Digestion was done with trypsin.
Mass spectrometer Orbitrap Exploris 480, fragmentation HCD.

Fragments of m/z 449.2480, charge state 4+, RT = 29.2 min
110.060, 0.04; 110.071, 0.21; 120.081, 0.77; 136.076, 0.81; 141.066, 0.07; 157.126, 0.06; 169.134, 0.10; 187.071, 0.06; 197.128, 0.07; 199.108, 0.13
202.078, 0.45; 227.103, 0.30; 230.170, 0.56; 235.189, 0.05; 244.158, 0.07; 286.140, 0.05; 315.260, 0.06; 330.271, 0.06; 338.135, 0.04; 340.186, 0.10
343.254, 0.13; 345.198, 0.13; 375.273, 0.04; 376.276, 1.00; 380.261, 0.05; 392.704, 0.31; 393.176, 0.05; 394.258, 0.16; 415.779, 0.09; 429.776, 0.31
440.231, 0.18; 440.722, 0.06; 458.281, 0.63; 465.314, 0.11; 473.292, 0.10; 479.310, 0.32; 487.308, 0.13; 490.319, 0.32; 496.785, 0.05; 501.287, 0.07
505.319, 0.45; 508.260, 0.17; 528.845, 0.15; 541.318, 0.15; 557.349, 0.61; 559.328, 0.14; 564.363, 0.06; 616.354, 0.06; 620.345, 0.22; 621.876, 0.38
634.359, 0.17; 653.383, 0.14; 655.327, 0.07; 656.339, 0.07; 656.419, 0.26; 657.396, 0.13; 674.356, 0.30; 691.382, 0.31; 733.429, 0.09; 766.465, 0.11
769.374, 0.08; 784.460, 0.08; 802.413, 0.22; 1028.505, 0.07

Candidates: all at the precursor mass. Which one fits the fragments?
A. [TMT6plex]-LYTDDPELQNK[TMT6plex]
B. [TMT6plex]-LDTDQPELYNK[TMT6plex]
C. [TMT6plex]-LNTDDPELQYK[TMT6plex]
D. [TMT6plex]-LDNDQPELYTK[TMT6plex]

Answer: B
Totals of matched b and y ions: 3 for A, 11 for B, 2 for C and 3 for D.

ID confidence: 0.99
Ions assigned: y1 = 376.276; imm Y = 136.076; b2 = 458.281; cleaved tag = 230.170; y2 = 490.319; b4 = 674.356; b5 = 802.413; b3-H2O = 541.318; b3 = 559.328; y3 = 653.383; b1 = 343.254; y4 = 766.465; y2-NH3 = 473.292; int(PEL) = 340.186; b7 = 1028.505; b4-H2O = 656.339; a1 = 315.260; y6²⁺ = 496.785